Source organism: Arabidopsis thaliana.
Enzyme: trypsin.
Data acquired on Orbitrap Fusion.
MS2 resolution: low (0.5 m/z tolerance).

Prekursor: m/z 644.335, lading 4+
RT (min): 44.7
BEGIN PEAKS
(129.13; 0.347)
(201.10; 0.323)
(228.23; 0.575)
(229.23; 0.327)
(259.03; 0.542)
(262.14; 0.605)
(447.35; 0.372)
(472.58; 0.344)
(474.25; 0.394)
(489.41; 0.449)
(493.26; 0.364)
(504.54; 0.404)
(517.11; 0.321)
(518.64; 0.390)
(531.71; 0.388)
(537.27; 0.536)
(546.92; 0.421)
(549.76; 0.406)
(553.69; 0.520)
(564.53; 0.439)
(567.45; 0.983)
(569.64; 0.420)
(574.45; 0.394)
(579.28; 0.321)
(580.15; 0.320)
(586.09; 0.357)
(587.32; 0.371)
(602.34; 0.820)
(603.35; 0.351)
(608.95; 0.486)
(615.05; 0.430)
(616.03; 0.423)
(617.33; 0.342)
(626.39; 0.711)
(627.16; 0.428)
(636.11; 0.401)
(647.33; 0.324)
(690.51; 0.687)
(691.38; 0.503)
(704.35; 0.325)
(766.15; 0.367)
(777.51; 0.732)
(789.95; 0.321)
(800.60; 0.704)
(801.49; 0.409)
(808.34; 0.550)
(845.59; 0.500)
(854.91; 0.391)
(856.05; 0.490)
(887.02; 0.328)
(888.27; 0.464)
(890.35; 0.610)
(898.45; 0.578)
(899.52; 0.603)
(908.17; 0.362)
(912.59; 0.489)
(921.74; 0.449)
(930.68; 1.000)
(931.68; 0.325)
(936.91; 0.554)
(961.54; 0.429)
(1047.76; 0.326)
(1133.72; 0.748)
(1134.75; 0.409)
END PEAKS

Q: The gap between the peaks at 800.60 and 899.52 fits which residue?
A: Difference 98.92, in line with valine (V) (residue mass 99.07).

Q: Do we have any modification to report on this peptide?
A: Yes, report oxidation on M11 and carbamidomethylation on C13.

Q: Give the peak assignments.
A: y18++ (930.68) | b5 (602.34) | y11 (1133.72) | y8 (800.60) | y9 (899.52) | b2 (228.23) | b16++ (888.27) | y8 isotope (801.49) | y11 isotope (1134.75) | b5 isotope (603.35) | y17++ (887.02) | y12++ (647.33)

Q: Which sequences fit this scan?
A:
  VQFNIISGTSM[+15.9949]SC[+57.0215]PHVSGLAALLR 0.99

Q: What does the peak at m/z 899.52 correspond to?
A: What appears at m/z 899.52 is y9, namely the last 9 residues (VSGLAALLR), charge 1+.

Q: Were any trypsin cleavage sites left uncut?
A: Zero.